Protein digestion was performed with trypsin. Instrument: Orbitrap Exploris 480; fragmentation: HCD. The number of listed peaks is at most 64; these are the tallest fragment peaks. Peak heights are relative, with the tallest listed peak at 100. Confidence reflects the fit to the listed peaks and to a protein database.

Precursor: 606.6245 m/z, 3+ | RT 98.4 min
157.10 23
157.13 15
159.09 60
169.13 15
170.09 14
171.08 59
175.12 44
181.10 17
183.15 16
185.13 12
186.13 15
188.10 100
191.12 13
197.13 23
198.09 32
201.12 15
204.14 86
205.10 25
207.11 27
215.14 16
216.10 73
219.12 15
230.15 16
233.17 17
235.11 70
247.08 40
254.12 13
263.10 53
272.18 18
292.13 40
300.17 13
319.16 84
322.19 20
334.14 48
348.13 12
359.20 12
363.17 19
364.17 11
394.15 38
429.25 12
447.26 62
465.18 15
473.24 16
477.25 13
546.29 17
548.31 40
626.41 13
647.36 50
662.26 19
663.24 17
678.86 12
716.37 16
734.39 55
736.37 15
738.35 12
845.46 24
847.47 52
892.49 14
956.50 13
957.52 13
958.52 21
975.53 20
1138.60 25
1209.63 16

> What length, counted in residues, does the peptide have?
Its length is 15 residues.

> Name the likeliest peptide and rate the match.
NTMDFAYQLWTKDGK
Reliability: very high

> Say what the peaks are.
159.09 = imm W, 186.13 = y2-H2O, 188.10 = a2, 191.12 = internal-FA-CO, 198.09 = b2-H2O, 204.14 = y2, 207.11 = internal-AY-CO, 216.10 = b2, 219.12 = internal-FA, 230.15 = internal-TK, 235.11 = internal-AY, 247.08 = internal-MD, 263.10 = internal-DF, 272.18 = internal-LW-CO, 292.13 = internal-YQ, 300.17 = internal-LW, 319.16 = y3, 334.14 = internal-DFA, 348.13 = internal-TMD, 363.17 = internal-AYQ, 394.15 = internal-MDF, 429.25 = y4-H2O, 447.26 = y4, 465.18 = internal-MDFA, 548.31 = y5, 662.26 = b6-H2O, 663.24 = b6-NH3, 678.86 = y11²⁺, 716.37 = y6-H2O, 734.39 = y6, 736.37 = y12²⁺, 847.47 = y7, 957.52 = y8-H2O, 975.53 = y8, 1138.60 = y9, 1209.63 = y10

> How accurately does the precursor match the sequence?
By calculation the m/z is 606.6224, which means an error of +3.4 ppm.

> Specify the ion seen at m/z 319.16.
Peak m/z 319.16 -> y3: the last 3 residues (DGK), charge 1+.

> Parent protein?
Low molecular mass lipoprotein PBMHP-6 (P09334), residues 75 to 89 (shared; other genes: 2).

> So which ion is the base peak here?
The identity of the m/z 188.10 peak is a2: the first 2 residues (NT), charge 1+, minus CO.